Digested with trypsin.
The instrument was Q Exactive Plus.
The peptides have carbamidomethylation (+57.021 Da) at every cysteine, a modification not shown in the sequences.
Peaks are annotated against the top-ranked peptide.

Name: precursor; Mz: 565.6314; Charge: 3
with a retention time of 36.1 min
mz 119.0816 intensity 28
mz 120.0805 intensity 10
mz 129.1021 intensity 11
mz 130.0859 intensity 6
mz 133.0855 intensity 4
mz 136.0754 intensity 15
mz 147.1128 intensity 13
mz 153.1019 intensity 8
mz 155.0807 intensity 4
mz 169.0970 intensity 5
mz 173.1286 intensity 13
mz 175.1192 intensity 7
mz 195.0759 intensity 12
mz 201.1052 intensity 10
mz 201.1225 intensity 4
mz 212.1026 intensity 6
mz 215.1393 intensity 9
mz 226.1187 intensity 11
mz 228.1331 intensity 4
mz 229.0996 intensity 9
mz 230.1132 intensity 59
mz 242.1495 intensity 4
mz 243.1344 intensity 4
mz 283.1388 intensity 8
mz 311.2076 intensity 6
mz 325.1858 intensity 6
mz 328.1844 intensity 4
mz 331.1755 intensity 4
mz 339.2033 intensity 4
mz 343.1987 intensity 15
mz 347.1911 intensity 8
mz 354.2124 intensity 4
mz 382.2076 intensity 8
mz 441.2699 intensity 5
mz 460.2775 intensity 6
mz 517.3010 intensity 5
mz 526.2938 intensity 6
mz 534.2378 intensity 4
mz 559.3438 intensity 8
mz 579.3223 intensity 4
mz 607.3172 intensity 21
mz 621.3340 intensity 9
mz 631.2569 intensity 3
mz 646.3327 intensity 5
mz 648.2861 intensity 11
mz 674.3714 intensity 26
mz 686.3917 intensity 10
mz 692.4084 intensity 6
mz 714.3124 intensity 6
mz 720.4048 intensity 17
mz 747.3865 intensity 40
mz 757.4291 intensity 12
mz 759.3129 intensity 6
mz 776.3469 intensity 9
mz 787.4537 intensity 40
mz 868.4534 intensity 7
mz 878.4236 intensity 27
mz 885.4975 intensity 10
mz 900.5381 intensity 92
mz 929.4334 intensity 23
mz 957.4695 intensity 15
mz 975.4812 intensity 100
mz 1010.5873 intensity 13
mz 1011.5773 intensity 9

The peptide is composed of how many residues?
It contains 16 residues.

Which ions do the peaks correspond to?
* 147.1128 = y1
* 517.3010 = y4
* 646.3327 = y5
* 747.3865 = y6
* 878.4236 = y7
* 975.4812 = y8
* 155.0807 = b2
* 283.1388 = b3
* 382.2076 = b4
* 607.3172 = b7
* 720.4048 = b8
* 129.1021 = y1-H2O
* 130.0859 = y1-NH3
* 957.4695 = y8-H2O
* 354.2124 = a4
* 579.3223 = a7
* 692.4084 = a8
* 226.1187 = int(PAG)
* 242.1495 = int(AGL)
* 325.1858 = int(PQV)
* 339.2033 = int(PAGL)

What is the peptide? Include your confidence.
GPQVPAGLPMTEEQLK
Assignment confidence: 0.99

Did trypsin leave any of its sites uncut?
No.

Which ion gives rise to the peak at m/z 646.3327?
m/z 646.3327 is due to y5, that is, the last 5 residues (EEQLK), charge 1+.

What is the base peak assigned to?
It is y8 at m/z 975.4812: the last 8 residues (PMTEEQLK), charge 1+.